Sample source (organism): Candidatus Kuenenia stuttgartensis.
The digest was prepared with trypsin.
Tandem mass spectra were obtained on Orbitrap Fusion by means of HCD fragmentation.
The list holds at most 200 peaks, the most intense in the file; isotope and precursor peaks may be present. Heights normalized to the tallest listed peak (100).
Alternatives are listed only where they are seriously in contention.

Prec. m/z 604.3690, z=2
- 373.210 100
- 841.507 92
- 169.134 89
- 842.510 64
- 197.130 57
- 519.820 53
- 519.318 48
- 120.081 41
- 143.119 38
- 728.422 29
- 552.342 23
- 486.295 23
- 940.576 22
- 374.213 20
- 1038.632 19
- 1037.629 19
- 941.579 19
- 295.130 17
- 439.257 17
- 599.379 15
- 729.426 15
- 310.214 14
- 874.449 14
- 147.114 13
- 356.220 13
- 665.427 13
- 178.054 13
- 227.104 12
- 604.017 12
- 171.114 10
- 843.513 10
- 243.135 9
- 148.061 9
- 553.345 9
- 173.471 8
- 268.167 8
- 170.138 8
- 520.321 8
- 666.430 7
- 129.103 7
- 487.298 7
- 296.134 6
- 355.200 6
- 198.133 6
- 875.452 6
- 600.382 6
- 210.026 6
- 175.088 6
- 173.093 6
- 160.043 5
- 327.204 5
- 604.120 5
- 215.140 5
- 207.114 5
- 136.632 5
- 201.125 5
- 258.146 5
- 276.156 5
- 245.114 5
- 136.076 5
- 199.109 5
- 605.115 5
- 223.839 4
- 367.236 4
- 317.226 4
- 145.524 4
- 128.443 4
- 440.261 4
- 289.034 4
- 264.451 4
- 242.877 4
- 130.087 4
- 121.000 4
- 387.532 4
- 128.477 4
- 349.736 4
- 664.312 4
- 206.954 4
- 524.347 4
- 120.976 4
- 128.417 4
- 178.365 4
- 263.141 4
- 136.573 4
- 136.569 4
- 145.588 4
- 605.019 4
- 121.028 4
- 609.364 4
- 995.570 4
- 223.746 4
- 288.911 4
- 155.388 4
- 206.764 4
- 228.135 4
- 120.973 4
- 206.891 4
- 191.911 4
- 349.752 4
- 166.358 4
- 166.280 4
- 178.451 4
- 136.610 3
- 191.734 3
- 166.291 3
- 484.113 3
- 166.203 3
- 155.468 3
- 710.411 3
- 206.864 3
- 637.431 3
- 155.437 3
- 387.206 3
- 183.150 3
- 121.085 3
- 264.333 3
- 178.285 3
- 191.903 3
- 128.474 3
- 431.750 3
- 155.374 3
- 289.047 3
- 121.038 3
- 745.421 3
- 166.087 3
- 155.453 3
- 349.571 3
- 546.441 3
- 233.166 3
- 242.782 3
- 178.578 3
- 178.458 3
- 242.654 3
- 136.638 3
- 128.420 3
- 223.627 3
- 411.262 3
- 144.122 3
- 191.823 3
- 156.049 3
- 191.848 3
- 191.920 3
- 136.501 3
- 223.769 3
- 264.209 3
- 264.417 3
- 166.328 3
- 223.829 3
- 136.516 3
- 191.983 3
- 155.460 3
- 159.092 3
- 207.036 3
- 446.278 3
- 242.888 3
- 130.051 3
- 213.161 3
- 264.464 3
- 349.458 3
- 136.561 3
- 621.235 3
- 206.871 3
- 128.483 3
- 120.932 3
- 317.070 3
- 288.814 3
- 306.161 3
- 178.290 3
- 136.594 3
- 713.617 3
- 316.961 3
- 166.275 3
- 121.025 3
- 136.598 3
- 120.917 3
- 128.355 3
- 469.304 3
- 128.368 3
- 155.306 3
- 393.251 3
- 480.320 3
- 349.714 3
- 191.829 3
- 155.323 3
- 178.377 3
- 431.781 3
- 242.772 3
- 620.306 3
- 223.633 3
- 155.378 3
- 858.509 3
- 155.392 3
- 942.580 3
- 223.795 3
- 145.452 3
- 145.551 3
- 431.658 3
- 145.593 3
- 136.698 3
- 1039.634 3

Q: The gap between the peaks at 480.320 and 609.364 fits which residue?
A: Taking the difference yields 129.044, in agreement with glutamate (E), residue mass 129.043.

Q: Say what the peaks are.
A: 373.210 -> y3 | 841.507 -> y7 | 842.510 -> y7 isotope | 519.820 -> y9 2+ isotope | 519.318 -> y9 2+ | 143.119 -> a2 | 728.422 -> y6 | 552.342 -> int(PVLEL) | 486.295 -> y4 | 940.576 -> y8 | 374.213 -> y3 isotope | 1038.632 -> y9 isotope | 1037.629 -> y9 | 941.579 -> y8 isotope | 439.257 -> int(PVLE) | 599.379 -> y5 | 729.426 -> y6 isotope | 310.214 -> int(LPV) | 147.114 -> y1 | 356.220 -> int(LEL) | 665.427 -> int(PVLELL) | 171.114 -> b2 | 843.513 -> y7 2nd isotope | 553.345 -> int(PVLEL) isotope | 268.167 -> b3 | 520.321 -> y9 2+ 2nd isotope | 666.430 -> int(PVLELL) isotope | 129.103 -> y1-H2O | 487.298 -> y4 isotope | 355.200 -> y3-H2O | 600.382 -> y5 isotope | 258.146 -> y2-H2O | 276.156 -> y2 | 367.236 -> b4 | 440.261 -> int(PVLE) isotope | 130.087 -> y1-NH3 | 609.364 -> b6 | 710.411 -> y6-H2O | 144.122 -> a2 isotope | 469.304 -> int(LELL) | 480.320 -> b5 | 942.580 -> y8 2nd isotope | 1039.634 -> y9 2nd isotope

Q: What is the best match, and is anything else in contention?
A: GLPVLELLPEK
Chance of being right: 0.99

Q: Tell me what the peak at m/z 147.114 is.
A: The signal at m/z 147.114 corresponds to y1, namely the last residue (K), charge 1+.

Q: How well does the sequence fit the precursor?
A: m/z (calc) = 604.3685; error = +0.9 ppm.

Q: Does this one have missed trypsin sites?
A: No site was missed.

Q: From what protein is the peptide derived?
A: DEAD-box ATP-dependent RNA helicase RhpA (DeaD, Q1Q7A6, Kuenenia stuttgartiensis), residues 58 to 68 (not unique: other genes encoding it, 1).